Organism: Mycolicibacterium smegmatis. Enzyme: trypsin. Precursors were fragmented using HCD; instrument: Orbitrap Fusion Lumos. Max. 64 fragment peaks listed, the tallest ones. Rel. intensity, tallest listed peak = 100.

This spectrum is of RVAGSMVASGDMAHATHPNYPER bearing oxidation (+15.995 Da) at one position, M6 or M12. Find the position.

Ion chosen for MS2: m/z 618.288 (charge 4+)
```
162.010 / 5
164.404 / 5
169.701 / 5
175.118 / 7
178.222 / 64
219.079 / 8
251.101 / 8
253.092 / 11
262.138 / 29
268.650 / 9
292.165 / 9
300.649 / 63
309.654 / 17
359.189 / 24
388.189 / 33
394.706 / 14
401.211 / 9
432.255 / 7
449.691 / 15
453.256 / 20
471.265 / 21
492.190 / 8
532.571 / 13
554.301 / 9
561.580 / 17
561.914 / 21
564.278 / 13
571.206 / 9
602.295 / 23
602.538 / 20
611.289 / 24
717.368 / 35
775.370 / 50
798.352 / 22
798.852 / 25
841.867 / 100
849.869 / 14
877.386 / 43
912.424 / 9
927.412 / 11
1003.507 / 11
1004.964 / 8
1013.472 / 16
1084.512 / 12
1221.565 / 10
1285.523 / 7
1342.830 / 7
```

With the modification on M6 there is a fit to b7 at 717.368, y15++ at 841.867 and y16++ at 877.386; with it on M12 there is not. The site of modification is M6; the peptide is RVAGSM(ox)VASGDMAHATHPNYPER.

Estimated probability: 0.99
Annotated peaks:
175.12: y1
300.65: b6-H2O++
309.65: b6++
359.19: b7++
388.19: y6++
394.71: b8++
401.21: y3
453.26: b5-H2O
471.27: b5
532.57: y14+++
554.30: b6-CH4SO
561.58: y15+++
561.91: y15+++ M+1
564.28: y4
611.29: y10++
717.37: b7
775.37: y6
798.35: y14++
798.85: y14++ M+1
841.87: y15++
877.39: y16++
912.42: y7
1013.47: y8
1084.51: y9
1221.57: y10